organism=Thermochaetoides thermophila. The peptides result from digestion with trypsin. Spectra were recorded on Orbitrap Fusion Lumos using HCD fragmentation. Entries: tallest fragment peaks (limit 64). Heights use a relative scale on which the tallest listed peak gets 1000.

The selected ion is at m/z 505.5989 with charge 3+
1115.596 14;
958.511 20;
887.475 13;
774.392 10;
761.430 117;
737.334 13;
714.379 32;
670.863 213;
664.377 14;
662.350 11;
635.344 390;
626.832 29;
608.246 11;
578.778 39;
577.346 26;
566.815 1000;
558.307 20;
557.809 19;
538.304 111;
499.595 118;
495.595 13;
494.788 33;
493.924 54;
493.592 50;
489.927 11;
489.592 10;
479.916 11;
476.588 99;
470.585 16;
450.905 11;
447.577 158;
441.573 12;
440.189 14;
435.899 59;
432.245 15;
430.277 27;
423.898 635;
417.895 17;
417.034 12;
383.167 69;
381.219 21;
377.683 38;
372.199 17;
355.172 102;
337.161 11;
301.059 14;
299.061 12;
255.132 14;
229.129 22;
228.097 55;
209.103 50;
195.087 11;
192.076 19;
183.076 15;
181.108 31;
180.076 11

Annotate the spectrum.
{"566.815": "y11^2", "423.898": "y12^3", "635.344": "y12^2", "670.863": "y13^2", "447.577": "y13^3", "499.595": "precursor-H2O^3", "761.430": "y7", "538.304": "y10^2", "355.172": "a4", "476.588": "y14^3", "383.167": "b4", "228.097": "b3-H2O", "209.103": "AH internal", "578.778": "b12^2", "377.683": "b8^2", "494.788": "y9^2", "714.379": "y14^2", "181.108": "AH-CO internal", "626.832": "y12-NH3^2", "430.277": "y4", "577.346": "y5", "229.129": "y2-NH3", "381.219": "y7^2", "558.307": "y11-H2O^2 isotope", "557.809": "y11-H2O^2", "372.199": "GSAR internal", "664.377": "y6", "440.189": "b5", "1115.596": "y11-NH3", "737.334": "b8-NH3", "195.087": "HG internal", "662.350": "y13-NH3^2"}

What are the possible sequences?
SSAHGSARPSFAIAR (confidence 0.99)